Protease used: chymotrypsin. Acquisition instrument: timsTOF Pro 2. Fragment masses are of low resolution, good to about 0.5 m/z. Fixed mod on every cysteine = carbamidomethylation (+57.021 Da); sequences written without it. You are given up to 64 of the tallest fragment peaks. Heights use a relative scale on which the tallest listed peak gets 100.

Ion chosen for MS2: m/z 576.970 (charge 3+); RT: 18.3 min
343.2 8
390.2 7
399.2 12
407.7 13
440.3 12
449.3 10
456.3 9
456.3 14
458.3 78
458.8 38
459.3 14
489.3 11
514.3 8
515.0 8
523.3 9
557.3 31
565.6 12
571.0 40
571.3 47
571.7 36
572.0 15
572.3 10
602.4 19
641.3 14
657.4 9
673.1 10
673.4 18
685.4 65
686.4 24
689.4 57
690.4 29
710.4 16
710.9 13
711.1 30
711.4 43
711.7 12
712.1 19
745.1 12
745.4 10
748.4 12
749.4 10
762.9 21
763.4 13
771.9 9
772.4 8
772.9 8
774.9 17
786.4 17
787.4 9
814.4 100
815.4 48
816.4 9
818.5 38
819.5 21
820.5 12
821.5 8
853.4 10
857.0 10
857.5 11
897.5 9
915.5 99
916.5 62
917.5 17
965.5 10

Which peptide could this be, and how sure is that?
ADRLTQEPESIRKW
Match probability: 0.99
Close rivals: none in contention

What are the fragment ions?
343.2 → b3+
407.7 → b7++
456.3 → b4+ or b8++
458.3 → y7++
489.3 → y3+
557.3 → b5+
571.3 → prec-H2O+++
602.4 → y4+
657.4 → a6+
685.4 → b6+
686.4 → b6+ iso1
689.4 → y5+
690.4 → y5+ iso1
762.9 → b13++ or y12-H2O++
771.9 → y12++
814.4 → b7+
815.4 → b7+ iso1
818.5 → y6+
819.5 → y6+ iso1
915.5 → y7+
916.5 → y7+ iso1

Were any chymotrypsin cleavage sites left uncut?
1, C-terminal to L4.

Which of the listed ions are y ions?
y3, y4, y5, y6, y7 and y12.

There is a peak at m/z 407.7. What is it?
The ion observed at m/z 407.7 is b7++. It represents the first 7 residues (ADRLTQE), charge 2+.

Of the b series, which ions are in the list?
b3, b5, b6 and b7.